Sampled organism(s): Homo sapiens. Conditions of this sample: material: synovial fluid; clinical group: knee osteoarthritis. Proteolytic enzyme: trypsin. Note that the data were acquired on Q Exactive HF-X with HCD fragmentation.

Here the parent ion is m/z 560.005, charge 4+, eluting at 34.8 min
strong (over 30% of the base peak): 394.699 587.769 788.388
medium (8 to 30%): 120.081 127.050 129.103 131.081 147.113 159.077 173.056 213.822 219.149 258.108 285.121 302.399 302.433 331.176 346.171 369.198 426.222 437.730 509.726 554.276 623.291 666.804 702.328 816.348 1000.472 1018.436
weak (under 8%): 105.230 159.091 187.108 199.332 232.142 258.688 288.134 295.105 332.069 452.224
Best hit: GDGTFVDAAASAGVDDPHQH[Carbamidomethyl]GR - low; GDGTFVDAAASAGVDDPH[Carbamidomethyl]QHGR - very low
Neutral mass: 2235.991 Da
Fragment assignments (top candidate): [(394.699, "y6++"), (587.769, "y10++"), (788.388, "y6"), (120.081, "imm(F)"), (666.804, "y12++"), (509.726, "y8++"), (623.291, "y11++"), (131.081, "internal GT-CO"), (159.077, "internal GT"), (346.171, "y5++"), (702.328, "y13++"), (554.276, "y4"), (258.108, "internal DAA"), (816.348, "b9-H2O"), (1018.436, "y8"), (426.222, "y3"), (173.056, "b2"), (232.142, "y2")]